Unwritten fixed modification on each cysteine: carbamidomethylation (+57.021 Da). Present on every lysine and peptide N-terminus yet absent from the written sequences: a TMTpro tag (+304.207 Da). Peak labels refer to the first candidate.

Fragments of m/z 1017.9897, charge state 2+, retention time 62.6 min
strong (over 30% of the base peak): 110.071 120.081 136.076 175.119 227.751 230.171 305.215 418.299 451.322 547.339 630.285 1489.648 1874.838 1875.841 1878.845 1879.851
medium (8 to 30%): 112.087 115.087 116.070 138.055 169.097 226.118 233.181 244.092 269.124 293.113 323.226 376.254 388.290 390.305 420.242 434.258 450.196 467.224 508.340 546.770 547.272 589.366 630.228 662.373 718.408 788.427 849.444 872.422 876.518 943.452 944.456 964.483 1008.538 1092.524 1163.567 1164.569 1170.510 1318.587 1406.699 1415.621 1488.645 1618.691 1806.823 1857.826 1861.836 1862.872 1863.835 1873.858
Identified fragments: 175.119 [y1 +R] | 467.224 [y3 +YE] | 630.285 [y4 +Y] | 872.422 [y6 +LE] | 943.452 [y7 +A] | 1488.645 [y12] | 418.299 [b1 +L] | 547.339 [b2 +E] | 718.408 [b4 +GN] | 849.444 [b5 +M] | 1092.524 [b7 +NE] | 1163.567 [b8 +A] | 450.196 [y3-17] | 390.305 [a1] | 112.087 [Imm-R-17] | 136.076 [Imm-Y] | 305.215 [cleaved tag] | 944.456 [y7 13C]
First choice: LEGNMNEALEYYER
Probability: 99%
Runners-up: none in contention
Modifications: only the fixed ones
Chemical formula: C82[13C]7H136N20[15N]2O30S
Monoisotopic mass: 2033.9689 Da
Intensity explained: 34%
Backbone bonds with an ion: 9 of 13
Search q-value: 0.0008
Source protein: Antiviral innate immune response effector IFIT1 (IFIT1, P09914)
Residues: 449-462
Organism: Homo sapiens
Neutral mass: 2033.965 Da

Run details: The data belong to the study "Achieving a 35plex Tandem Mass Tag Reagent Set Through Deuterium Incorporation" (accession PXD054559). The specimen is from Homo sapiens. Sample conditions: material: cells. The enzyme used for digestion was trypsin. Fragmentation used: HCD.